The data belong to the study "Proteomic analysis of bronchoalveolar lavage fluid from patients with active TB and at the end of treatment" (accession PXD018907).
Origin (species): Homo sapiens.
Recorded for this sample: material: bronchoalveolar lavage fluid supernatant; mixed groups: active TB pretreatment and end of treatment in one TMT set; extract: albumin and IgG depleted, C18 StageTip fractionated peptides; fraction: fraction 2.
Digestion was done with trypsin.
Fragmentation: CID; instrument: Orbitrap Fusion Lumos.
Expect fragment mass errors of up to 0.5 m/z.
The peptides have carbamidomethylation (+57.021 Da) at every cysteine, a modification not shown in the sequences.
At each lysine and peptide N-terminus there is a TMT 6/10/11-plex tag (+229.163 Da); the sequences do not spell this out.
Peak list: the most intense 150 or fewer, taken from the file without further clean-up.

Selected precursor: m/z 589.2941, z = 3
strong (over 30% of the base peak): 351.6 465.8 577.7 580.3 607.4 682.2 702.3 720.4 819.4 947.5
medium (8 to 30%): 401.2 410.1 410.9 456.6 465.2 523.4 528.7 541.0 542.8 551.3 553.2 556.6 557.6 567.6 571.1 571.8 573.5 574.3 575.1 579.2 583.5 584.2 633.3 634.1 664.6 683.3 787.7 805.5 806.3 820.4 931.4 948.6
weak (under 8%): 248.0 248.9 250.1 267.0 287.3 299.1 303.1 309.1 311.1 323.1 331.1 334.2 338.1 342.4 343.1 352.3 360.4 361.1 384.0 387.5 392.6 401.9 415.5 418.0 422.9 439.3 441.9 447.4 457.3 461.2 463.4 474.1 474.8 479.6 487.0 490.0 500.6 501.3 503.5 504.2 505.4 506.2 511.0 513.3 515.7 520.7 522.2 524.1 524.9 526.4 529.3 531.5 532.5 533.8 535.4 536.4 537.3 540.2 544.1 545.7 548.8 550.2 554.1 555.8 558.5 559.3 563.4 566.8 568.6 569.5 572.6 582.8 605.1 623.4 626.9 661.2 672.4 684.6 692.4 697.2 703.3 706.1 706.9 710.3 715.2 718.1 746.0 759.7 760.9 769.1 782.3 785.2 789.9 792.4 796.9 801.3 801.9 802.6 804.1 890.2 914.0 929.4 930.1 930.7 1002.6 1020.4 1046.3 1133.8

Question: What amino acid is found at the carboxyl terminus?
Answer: R, arginine.

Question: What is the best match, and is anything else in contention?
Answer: TSSQSVQHENTYR
Confidence in the match: near certain

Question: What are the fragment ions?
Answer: 819.4 (y6 or b6), 947.5 (y7 or b7), 682.2 (y5), 720.4 (b5), 607.4 (b9^2), 702.3 (b5-18), 410.1 (y6^2 or b6^2), 567.6 (y9^2), 542.8 (b8^2), 553.2 (y4), 465.2 (y7-18^2 or b7-18^2), 583.5 (p-18^3), 633.3 (b4), 683.3 (y5 isotope), 664.6 (b10^2), 634.1 (b4 isotope), 554.1 (y4 isotope), 338.1 (y2), 505.4 (b3), 506.2 (b3 isotope), 331.1 (b1)

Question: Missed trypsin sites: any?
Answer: It has none.